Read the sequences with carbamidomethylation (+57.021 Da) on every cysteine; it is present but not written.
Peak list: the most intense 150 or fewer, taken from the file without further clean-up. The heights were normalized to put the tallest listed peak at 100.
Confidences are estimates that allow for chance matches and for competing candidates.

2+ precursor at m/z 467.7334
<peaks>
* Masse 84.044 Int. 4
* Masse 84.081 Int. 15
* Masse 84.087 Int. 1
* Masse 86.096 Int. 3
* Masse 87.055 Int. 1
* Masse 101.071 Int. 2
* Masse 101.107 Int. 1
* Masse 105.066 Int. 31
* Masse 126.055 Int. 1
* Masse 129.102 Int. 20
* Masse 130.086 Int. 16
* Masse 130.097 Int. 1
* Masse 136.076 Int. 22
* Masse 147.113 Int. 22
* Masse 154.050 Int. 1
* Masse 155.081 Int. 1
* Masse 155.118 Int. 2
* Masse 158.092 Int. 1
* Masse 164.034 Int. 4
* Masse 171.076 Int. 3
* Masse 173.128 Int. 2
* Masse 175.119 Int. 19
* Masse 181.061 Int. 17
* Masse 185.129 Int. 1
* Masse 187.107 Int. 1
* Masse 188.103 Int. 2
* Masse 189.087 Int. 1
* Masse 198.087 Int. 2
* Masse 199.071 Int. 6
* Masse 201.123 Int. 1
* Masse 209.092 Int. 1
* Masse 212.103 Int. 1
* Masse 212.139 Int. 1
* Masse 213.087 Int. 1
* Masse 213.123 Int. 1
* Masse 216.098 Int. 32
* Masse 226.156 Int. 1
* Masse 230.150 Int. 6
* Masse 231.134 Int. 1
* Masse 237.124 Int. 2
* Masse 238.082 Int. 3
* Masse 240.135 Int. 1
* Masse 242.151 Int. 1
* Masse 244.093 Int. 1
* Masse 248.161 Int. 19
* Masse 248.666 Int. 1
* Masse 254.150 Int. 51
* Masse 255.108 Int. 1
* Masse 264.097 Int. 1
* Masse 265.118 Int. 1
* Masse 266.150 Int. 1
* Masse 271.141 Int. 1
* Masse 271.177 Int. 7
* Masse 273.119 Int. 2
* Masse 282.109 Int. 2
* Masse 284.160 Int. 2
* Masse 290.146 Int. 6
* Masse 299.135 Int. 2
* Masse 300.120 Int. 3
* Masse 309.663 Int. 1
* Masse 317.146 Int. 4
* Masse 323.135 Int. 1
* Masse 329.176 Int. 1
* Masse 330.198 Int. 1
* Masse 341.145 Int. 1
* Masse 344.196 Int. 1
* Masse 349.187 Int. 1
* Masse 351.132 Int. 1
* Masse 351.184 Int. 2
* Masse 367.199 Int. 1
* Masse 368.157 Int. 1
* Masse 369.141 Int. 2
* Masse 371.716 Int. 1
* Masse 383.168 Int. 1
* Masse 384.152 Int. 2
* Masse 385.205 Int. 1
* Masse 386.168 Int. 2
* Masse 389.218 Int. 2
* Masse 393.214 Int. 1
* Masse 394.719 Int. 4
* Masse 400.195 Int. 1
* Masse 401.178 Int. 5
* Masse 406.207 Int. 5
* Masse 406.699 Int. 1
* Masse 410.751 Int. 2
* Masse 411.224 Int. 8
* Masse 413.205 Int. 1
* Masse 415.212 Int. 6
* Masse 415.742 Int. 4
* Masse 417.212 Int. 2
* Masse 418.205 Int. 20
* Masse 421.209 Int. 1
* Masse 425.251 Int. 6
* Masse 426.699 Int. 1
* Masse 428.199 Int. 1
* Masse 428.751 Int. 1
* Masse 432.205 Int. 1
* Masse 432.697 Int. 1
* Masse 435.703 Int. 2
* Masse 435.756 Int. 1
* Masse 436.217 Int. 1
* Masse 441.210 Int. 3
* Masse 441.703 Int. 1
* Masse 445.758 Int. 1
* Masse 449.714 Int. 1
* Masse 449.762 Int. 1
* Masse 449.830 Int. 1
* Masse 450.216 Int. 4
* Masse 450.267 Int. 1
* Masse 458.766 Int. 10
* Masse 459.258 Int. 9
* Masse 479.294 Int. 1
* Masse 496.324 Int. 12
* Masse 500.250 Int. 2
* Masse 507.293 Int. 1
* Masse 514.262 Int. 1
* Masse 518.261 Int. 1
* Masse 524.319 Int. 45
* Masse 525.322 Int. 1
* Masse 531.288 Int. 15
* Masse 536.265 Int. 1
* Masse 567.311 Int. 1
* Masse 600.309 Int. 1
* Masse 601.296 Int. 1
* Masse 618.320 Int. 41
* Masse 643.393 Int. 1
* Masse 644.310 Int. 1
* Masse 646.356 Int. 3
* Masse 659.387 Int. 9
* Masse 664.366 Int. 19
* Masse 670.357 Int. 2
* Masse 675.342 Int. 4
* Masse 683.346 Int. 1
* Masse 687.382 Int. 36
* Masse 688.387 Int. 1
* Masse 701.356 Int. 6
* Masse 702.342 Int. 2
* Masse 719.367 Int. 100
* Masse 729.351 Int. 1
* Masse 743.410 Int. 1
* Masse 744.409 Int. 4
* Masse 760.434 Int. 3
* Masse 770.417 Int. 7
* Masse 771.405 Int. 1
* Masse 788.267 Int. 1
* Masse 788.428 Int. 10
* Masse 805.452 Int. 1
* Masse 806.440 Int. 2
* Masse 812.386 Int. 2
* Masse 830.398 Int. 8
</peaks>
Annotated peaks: 175.12 -> y1 +R; 290.15 -> y2 +D; 418.21 -> y3 +Q; 531.29 -> y4 +I; 266.15 -> y4++; 618.32 -> y5 +S; 309.66 -> y5++; 719.37 -> y6 +T; 216.10 -> b2 +SQ; 317.15 -> b3 +T; 158.09 -> y1-NH3; 273.12 -> y2-NH3; 400.20 -> y3-H2O; 401.18 -> y3-NH3; 514.26 -> y4-NH3; 600.31 -> y5-H2O; 601.30 -> y5-NH3; 701.36 -> y6-H2O; 702.34 -> y6-NH3; 351.18 -> y6-H2O++; 830.40 -> y7-NH3; 415.21 -> y7-H2O++; 198.09 -> b2-H2O; 199.07 -> b2-NH3; 299.14 -> b3-H2O; 300.12 -> b3-NH3; 386.17 -> b4-H2O; 188.10 -> a2; 84.04 -> imm(Q-NH3); 86.10 -> imm(L/I); 101.07 -> imm(Q)
Leading candidate: SQTSIQDR
Probability: 0.99
Molecular formula: C36H63N13O16; Precursor error: +0.7 ppm; Cleavages seen: 6 of 7; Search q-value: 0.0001; Source protein: ABC transporter G member 7 (KIW84_065945, A0A9D5A819); Location: 528-535; Organism: Pisum sativum; Neutral mass: 933.452 Da; Residues the ladder does not order: S1-Q2

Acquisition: Taxonomy: Lathyrus oleraceus. The study asks how lipids move from the chloroplast envelope to the thylakoid membrane, testing for direct membrane contacts. Pea chloroplast membranes were split into inner envelope and thylakoid fractions and then separated on continuous sucrose gradients. Serial gradient fractions were profiled by proteomics to find proteins enriched in an intermediate-density membrane population. Conditions of this sample: material: chloroplast membrane fraction; extract: sucrose gradient membrane fraction, in-gel tryptic digest. Digestion of the proteins employed trypsin. Source instrument: Orbitrap Eclipse.